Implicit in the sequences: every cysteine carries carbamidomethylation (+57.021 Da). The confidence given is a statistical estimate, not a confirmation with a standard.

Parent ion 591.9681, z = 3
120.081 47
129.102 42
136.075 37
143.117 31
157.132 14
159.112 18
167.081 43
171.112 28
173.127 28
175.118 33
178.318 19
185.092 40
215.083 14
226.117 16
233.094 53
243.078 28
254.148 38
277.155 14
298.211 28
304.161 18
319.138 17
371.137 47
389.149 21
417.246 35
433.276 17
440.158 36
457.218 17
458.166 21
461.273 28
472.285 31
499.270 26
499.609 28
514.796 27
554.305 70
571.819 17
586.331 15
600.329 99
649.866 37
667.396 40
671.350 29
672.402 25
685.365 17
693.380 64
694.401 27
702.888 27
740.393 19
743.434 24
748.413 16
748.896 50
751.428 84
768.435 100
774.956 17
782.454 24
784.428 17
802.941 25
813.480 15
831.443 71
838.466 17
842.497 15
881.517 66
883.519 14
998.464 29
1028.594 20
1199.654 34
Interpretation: EMQSVGNFLTLHIER [confident]
PTMs: none | Chemical formula: C77H124N22O24S | Mass error: -3.1 ppm | Explained intensity: 45% | Bond coverage: 11 of 14 | Neutral mass: 1772.882 Da
Peak annotations:
- imm(F), 120.081
- y_1, 175.118
- a_2, 233.094
- b_2-H2O, 243.078
- y_2, 304.161
- int GNF, 319.138
- b_3-H2O, 371.137
- b_3, 389.149
- y_3, 417.246
- b_4-H2O, 458.166
- y_8++, 514.796
- y_4, 554.305
- y_9++, 571.819
- y_10++, 600.329
- y_11++, 649.866
- y_12++, 693.380
- y_13-H2O++, 748.413
- y_13-NH3++, 748.896
- y_6, 768.435
- y_7, 881.517
- y_8, 1028.594
- y_10, 1199.654

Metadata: Protease used: trypsin. Tandem mass spectra were obtained on LTQ Orbitrap Elite by means of HCD fragmentation.